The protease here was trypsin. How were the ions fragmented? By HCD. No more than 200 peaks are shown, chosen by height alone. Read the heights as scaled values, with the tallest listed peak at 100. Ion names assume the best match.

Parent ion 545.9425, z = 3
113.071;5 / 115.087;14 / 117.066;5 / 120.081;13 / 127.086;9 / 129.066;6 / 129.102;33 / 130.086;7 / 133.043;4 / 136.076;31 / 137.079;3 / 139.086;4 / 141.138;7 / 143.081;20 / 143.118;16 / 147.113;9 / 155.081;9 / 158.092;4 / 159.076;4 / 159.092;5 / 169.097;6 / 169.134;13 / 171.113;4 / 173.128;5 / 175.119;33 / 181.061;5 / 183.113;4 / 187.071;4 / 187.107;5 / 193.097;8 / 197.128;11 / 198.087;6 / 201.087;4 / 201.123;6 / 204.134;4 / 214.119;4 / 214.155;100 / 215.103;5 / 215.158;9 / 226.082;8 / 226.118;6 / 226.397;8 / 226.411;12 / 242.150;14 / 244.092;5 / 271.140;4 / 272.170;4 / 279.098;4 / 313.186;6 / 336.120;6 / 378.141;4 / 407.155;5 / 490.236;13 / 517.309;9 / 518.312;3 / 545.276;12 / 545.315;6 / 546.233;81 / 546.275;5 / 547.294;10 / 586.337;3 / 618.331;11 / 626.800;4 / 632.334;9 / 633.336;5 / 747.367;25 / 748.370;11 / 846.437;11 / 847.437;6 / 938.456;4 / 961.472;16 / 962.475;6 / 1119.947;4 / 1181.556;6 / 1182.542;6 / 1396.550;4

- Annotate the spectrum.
  y(1)+ = 175.12; y(4)+ = 490.24; y(5)+ = 618.33; y(6)+ = 747.37; y(7)+ = 846.44; y(8)+ = 961.47; y(10)+ = 1181.56; y(11)++ = 626.80; b(1)+ = 129.07; b(2)+ = 242.15; b(3)+ = 313.19; y(1)-NH3+ = 158.09; a(2)+ = 214.16; AA-CO internal = 115.09; AA internal = 143.08; DV-CO internal = 187.11; AAA internal = 214.12; DV internal = 215.10; AAAG internal = 271.14; YD internal = 279.10; GYD internal = 336.12; AGYD internal = 407.16; immonium Y = 136.08; immonium Y M+1 = 137.08; a(2)+ M+1 = 215.16; y(6)+ M+1 = 748.37; y(7)+ M+1 = 847.44; y(8)+ M+1 = 962.48

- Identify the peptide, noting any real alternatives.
  [+57.0215]-ALAAAGYDVEKNNSR - highly likely, 85%

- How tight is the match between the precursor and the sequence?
  The calculated value is m/z 545.9410, and the resulting error is +2.7 ppm.

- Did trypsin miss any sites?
  The count is 1, after K11.

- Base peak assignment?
  For m/z 214.155, the assignment is a(2)+: the first 2 residues (AL), charge 1+, minus CO.

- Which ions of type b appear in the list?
  b1, b2 and b3.